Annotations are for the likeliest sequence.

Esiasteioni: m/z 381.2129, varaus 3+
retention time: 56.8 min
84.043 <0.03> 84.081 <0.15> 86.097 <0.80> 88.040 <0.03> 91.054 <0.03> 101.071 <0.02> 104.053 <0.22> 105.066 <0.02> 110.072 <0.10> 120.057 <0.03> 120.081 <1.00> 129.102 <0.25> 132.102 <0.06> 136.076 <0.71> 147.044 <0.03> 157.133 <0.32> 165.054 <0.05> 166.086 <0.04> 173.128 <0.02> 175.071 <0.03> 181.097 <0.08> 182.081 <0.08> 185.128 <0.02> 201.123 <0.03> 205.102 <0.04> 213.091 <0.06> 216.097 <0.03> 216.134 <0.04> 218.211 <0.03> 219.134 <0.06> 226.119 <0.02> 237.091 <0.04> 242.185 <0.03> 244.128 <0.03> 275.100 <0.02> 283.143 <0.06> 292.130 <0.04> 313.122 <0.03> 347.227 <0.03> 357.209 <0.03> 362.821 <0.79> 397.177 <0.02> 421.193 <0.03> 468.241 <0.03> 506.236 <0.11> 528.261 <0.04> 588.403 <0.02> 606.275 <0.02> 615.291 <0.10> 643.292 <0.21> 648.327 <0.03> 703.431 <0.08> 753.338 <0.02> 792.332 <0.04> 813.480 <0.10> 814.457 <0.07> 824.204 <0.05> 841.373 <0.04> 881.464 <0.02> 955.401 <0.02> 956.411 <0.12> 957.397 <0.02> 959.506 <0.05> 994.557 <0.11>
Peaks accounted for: 132.102 (y1); 219.134 (y2); 347.227 (y3); 588.403 (y5); 703.431 (y6); 994.557 (y8); 201.123 (y2-18); 813.480 (y7-18); 814.457 (y7-17); 421.193 (b3-18); 283.143 (a2); 216.134 (int KS); 242.185 (int KL); 244.128 (int DK); 292.130 (int YQ); 357.209 (int DKL); 84.043 (imm. Q-17); 84.081 (imm. K-17); 86.097 (imm. L/I); 88.040 (imm. D); 101.071 (imm. Q); 120.081 (imm. F); 136.076 (imm. Y)
Likeliest peptide: FYQDKLKSL
Posterior probability: 0.99
Calculated mass: 1140.6179 Da
Mass error: -0.9 ppm
Intensity explained: 52%
Bonds covered: 6 of 8
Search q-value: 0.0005
Protein's organism: Homo sapiens
Measured neutral mass: 1140.617 Da
Order not fixed by the main ion series: Y2-Q3, K5-L6

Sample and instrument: The biological material was derived from Homo sapiens. Experimental condition: extract: MHC class I immunoprecipitated peptides. Digestion protocol: none (no protease). Data were collected on orbitrap.